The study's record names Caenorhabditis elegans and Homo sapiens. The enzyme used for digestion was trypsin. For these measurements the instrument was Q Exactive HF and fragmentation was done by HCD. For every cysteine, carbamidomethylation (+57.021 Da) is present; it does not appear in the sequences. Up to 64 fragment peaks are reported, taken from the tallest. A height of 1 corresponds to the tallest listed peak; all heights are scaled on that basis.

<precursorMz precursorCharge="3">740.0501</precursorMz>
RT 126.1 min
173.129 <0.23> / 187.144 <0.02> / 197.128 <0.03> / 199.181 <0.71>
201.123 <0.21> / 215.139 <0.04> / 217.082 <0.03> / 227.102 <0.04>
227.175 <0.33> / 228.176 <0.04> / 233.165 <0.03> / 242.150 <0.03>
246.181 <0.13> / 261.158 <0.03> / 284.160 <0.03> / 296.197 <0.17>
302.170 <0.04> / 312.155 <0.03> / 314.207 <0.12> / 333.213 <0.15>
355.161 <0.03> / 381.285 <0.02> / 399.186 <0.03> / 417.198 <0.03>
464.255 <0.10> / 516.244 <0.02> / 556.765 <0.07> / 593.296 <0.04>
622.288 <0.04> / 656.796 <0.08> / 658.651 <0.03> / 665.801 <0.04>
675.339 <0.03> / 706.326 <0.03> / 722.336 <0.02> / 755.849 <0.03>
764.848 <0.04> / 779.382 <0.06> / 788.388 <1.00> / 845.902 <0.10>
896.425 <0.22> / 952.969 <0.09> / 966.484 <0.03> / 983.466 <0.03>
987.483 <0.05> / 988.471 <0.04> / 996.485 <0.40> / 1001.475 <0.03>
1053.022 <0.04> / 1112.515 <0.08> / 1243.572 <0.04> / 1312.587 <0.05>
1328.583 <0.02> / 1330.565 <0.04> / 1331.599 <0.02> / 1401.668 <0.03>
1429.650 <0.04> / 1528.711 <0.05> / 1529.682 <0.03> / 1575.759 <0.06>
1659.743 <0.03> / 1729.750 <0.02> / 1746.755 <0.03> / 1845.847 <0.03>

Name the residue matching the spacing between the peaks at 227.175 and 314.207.
With a residue mass of 87.032, serine (S) matches the gap of 87.032.

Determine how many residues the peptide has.
Residue count: 19.

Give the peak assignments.
246.181	y(2) +VK
333.213	y(3) +S
464.255	y(4) +M
593.296	y(5) +E
722.336	y(6) +E
675.339	y(11)++
1575.759	y(13) +PE
788.388	y(13)++
845.902	y(14)++ +D
896.425	y(15)++ +T
952.969	y(16)++ +L
996.485	y(17)++ +S
1053.022	y(18)++ +L
227.175	b(2) +LL
314.207	b(3) +S
779.382	y(13)-H2O++
987.483	y(17)-H2O++
296.197	b(3)-H2O
199.181	a(2)
173.129	int LS-CO
187.144	int LT-CO
197.128	int LT-H2O
201.123	int LS
215.139	int LT
217.082	int TD
227.102	int PE
242.150	int QL
284.160	int SLT-H2O
302.170	int SLT
355.161	int PEQ
417.198	int SLTD
516.244	int RETE

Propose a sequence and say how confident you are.
LLSLTDPEQLRETEEMSVK [confident]

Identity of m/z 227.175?
mz=227.175; ion=b(2); description=the first 2 residues (LL), charge 1+